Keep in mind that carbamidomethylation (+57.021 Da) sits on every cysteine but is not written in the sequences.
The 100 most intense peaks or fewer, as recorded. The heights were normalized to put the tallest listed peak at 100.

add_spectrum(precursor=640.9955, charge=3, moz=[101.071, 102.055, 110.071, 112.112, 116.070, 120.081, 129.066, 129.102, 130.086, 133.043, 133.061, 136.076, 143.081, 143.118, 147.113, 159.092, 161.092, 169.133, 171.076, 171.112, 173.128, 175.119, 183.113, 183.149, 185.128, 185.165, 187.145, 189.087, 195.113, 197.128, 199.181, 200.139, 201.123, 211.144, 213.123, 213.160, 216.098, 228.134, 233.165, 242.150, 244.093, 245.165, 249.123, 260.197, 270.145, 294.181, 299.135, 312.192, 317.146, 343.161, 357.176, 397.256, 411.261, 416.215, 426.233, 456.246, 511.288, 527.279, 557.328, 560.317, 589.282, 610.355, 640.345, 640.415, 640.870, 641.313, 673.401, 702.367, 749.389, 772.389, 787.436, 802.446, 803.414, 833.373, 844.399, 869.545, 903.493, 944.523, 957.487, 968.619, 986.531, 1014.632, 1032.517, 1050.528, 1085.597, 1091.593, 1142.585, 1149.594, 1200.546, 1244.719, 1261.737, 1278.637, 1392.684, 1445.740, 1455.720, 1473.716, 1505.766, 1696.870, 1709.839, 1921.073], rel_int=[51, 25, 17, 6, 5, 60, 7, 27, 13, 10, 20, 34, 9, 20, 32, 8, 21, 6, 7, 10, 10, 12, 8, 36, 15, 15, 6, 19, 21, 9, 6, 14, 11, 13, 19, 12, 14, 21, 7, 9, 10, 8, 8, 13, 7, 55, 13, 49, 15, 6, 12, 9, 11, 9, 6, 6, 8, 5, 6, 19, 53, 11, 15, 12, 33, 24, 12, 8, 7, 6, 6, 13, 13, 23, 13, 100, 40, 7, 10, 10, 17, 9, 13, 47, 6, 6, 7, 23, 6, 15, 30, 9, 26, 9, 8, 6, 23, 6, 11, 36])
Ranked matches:
1) TSQVLNEVM[Oxidation]TEIYHLK (99%)
Calculated mass: 1919.9663 Da | Error: -0.8 ppm | Precursor neutral mass: 1919.965 Da | Order not fixed by the main ion series: T1-S2
Labelled peaks: 101.071: Imm-Q, 102.055: Imm-E, 110.071: Imm-H, 129.102: y1-H2O, 130.086: y1-NH3, 136.076: Imm-Y, 147.113: y1, 161.092: a2, 171.076: b2-H2O, 189.087: b2, 260.197: y2, 299.135: b3-H2O, 317.146: b3, 343.161: int NEV, 357.176: int LNE, 397.256: y3, 416.215: b4, 456.246: int VLNE, 511.288: b5-H2O, 560.317: y4, 673.401: y5, 772.389: b7, 802.446: y6, 903.493: y7, 986.531: y8-CH4SO, 1032.517: y8-H2O, 1050.528: y8, 1085.597: y9-CH4SO, 1149.594: y9, 1278.637: y10, 1392.684: y11, 1505.766: y12

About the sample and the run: The material is from Nicotiana benthamiana. Conditions of this sample: material: leaf nuclear fractions and isolated Cajal bodies; extract: fluorescence-activated sorted nuclei and particles, crosslink reversed; method: label-free, Orbitrap Exploris 480, top20 HCD; pooled peak list. Digestion of the proteins employed trypsin. Fragment m/z values are singly charged equivalents where a charge could be assigned, and as recorded otherwise.